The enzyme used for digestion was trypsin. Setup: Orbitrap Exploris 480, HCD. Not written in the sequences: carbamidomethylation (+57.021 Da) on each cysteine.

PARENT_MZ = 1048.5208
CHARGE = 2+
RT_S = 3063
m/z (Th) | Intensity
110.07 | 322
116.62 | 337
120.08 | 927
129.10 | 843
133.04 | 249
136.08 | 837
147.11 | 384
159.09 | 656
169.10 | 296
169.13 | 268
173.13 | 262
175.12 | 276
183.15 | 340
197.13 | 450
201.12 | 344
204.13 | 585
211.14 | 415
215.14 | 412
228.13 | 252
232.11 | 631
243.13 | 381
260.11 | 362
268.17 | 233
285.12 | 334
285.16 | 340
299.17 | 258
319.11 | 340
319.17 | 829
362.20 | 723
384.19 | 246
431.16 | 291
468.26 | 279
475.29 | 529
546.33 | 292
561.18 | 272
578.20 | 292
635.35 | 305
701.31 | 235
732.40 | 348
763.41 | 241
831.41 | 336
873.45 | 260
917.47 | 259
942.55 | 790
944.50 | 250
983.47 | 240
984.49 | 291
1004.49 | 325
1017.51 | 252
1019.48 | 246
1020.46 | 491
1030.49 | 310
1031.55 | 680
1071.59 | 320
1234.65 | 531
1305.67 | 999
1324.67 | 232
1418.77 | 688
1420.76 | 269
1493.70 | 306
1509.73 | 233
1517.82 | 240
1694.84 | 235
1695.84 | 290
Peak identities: y1 +K (147.11), y2 +G (204.13), y6 (635.35), y7 +Q (763.41), y12 (1324.67), y16 (1694.84), y1-H2O (129.10), y14-NH3 (1493.70), b4-H2O (285.12), b5-H2O (384.19), imm(F) (120.08), y16 iso1 (1695.84)
Suggested sequence: GGSTVALDAN(deam)FDAIQNFAVGK (0.65)
Measured neutral mass: 2095.027 Da